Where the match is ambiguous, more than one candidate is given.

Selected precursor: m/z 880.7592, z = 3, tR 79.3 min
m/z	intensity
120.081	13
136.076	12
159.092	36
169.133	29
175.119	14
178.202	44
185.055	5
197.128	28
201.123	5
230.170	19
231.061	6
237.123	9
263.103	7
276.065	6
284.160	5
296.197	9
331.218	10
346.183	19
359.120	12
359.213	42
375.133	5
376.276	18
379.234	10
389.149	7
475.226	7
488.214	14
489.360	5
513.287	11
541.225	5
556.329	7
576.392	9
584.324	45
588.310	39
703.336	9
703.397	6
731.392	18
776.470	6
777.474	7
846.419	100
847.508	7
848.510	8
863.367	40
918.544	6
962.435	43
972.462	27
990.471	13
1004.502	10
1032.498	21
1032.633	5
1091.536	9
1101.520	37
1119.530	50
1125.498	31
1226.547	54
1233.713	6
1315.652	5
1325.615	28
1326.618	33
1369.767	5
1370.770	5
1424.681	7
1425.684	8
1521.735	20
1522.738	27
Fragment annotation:
120.081 imm F
136.076 imm Y
159.092 imm W
169.133 internal-PV-CO
175.119 y(1)
197.128 internal-PV
201.123 internal-VT
230.170 whole tag
263.103 internal-FD
276.065 internal-C(cam)D
284.160 internal-SPV
296.197 internal-PVV
331.218 a(1)
346.183 y(3)
359.213 b(1)
375.133 internal-VC(cam)D
389.149 internal-C(cam)DL
475.226 y(4)
488.214 internal-VC(cam)DL
513.287 b(3)
556.329 a(4)
584.324 b(4)
588.310 y(5)
703.336 y(6)
703.397 a(5)
731.392 b(5)
846.419 b(6)
863.367 y(7)
962.435 y(8)
1004.502 a(7)
1032.498 b(7)
1091.536 a(8)
1101.520 b(8)-H2O
1119.530 b(8)
1125.498 y(9)
1226.547 y(10)
1315.652 b(10)
1325.615 y(11)
1326.618 y(11) iso1
1424.681 y(12)
1425.684 y(12) iso1
1521.735 y(13)
1522.738 y(13) iso1
Suggested sequence: (tmt)-EPGAFDWSPVVTYVC(cam)DLEGNR (prob. 0.99)
Calculated mass: 2639.2529 Da | Error: +1.1 ppm | Bonds covered: 18 of 20 | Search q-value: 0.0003 | Protein: Nicotinamide N-methyltransferase (Nnmt, O55239) | Observed mass: 2639.256 Da | Order not shown by the fragments: P2-G3, G19-N20

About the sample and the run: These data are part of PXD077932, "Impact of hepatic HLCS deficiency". The sample analysed here came from Mus musculus. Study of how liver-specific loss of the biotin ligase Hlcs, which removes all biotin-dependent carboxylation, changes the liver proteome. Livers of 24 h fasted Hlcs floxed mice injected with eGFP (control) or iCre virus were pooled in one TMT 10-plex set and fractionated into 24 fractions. Conditions of this sample: run type: fraction series; material: liver; genotype: Hlcs floxed; time: 24 h fasted; tmt mix: eGFP-injected control and iCre-injected Hlcs liver knockout; fraction: 3. The proteins were cleaved with trypsin. Run on Orbitrap Fusion Lumos, fragmented with HCD.